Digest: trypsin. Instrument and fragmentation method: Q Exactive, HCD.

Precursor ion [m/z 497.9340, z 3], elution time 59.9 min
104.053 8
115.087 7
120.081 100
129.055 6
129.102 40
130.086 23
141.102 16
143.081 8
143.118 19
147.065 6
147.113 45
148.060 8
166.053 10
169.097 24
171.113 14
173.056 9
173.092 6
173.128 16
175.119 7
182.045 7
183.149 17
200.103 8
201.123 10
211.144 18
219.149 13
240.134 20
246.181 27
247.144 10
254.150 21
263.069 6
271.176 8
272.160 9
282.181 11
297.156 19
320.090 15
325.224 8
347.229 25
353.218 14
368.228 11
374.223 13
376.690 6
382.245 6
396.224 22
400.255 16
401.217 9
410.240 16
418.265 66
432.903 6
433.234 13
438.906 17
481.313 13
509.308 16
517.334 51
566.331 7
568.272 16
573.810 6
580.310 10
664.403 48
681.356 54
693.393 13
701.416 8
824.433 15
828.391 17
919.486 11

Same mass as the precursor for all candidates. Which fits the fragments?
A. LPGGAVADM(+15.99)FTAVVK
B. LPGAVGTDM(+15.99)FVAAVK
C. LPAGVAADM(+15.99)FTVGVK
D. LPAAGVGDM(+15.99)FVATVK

The peptide is LPAAGVGDM(+15.99)FVATVK (D). How many b and y ions match? 10 for A, 3 for B, 5 for C and 14 for D.

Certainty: confident
Annotated peaks:
104.053 Imm-M
115.087 int AA-CO
120.081 Imm-F
129.102 y1-H2O+
130.086 y1-NH3+
141.102 int PA-CO
143.081 int AA
143.118 int VA-CO
147.113 y1+
169.097 int PA
171.113 int VA
173.056 int GD
173.092 int AT
183.149 a2+
200.103 int AAG
201.123 y4-NH3++
211.144 b2+
219.149 int FV-CO
240.134 int PAA
246.181 y2+
247.144 int FV
254.150 int VAT-H2O
263.069 int DM(+15.99)
272.160 int VAT
282.181 b3+
297.156 int PAAG
320.090 int GDM(+15.99)
325.224 a4+
347.229 y3+
353.218 b4+
382.245 a5+
396.224 int PAAGV
400.255 y4-H2O+
410.240 b5+
418.265 y4+
481.313 a6+
509.308 b6+
517.334 y5+
566.331 b7+
664.403 y6+
681.356 b8+
828.391 b9+
919.486 y9-CH4SO+